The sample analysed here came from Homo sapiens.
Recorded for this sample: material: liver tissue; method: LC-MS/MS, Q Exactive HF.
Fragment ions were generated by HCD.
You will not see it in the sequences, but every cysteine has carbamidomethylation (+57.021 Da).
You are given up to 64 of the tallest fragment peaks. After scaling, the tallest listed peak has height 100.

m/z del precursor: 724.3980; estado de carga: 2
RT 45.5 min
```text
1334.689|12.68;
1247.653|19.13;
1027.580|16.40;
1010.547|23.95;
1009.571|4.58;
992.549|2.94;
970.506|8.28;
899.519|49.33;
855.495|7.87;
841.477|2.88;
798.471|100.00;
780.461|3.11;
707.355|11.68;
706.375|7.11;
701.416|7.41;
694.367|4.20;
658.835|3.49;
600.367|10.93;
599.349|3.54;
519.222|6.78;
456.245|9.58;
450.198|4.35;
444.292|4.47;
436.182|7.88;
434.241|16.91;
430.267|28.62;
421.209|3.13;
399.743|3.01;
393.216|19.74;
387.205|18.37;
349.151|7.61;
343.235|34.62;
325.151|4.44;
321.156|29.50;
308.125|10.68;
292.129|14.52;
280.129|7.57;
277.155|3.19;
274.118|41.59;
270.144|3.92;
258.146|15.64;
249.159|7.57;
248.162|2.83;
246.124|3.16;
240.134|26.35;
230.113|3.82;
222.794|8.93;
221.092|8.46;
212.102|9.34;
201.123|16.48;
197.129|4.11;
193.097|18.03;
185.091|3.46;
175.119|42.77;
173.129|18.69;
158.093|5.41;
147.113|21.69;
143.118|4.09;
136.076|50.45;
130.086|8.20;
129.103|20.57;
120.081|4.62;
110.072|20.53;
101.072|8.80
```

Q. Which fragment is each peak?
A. 147.11 [y1 +K], 343.24 [y3 +PV], 430.27 [y4 +S], 600.37 [y6 +GL], 701.42 [y7 +T], 798.47 [y8 +P], 399.74 [y8 2+], 899.52 [y9 +T], 1027.58 [y10 +Q], 1247.65 [y12 +GY], 1334.69 [y13 +S], 201.12 [b2 +IS], 258.15 [b3 +G], 421.21 [b4 +Y], 129.10 [y1-H2O], 130.09 [y1-NH3], 780.46 [y8-H2O], 1009.57 [y10-H2O], 1010.55 [y10-NH3], 240.13 [b3-H2O], 173.13 [a2], 393.22 [a4], 185.09 [int(SP)], 193.10 [int(GY-CO)], 197.13 [int(PV)], 212.10 [int(QT-H2O)], 221.09 [int(GY)], 230.11 [int(QT)], 292.13 [int(YQ)], 308.13 [int(SGY)], 349.15 [int(GYQ)], 436.18 [int(SGYQ)], 450.20 [int(GYQT)], 456.25 [int(PTGLS)], 101.07 [immonium Q], 136.08 [immonium Y]

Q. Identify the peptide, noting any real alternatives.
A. ISGYQTPTGLSPVK [probable, 90%]

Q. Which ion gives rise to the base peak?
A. At m/z 798.471: y8, corresponding to the last 8 residues (PTGLSPVK), charge 1+.

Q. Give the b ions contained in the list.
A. b2, b3 and b4.

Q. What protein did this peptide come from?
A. Prostaglandin reductase 3 (PTGR3, Q8N4Q0), residues 272 to 285.

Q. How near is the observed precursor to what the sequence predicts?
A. Calculated m/z 724.3932 implies an error of +6.6 ppm.